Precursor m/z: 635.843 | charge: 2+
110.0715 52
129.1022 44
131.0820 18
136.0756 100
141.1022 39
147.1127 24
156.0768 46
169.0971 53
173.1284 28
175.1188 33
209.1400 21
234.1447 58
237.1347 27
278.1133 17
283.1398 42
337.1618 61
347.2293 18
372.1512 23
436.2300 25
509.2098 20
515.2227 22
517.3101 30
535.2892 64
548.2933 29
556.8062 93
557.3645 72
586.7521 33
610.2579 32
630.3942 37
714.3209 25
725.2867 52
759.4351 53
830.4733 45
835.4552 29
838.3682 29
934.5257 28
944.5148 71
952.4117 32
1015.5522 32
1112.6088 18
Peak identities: 147.11 y1; 234.14 y2; 347.23 y3; 557.36 y5; 835.46 y7; 934.53 y8; 337.16 b3; 436.23 b4; 714.32 b6; 129.10 y1-H2O; 515.22 int. HVYD; 110.07 immonium H; 136.08 immonium Y
Top candidate: AQHVYDPLISK 95%
Monoisotopic mass: 1269.6717 Da; Explained intensity: 35%; Protein match: T-complex protein 1 subunit epsilon (A0A0F7SH22); Location: 504-514; Taxon: Phaffia rhodozyma; Observed mass: 1269.671 Da; Residues the ladder does not order: A1-H3, Y5-D6, P7-L8

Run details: The specimen is from Phaffia rhodozyma. The sample: strain: CBS 6938; genotype: wild type; material: cells; time: 12 h culture; extract: K-ε-GG ubiquitin remnant peptide enrichment. Protease for the digest: trypsin. Measured on Q Exactive HF-X (HCD).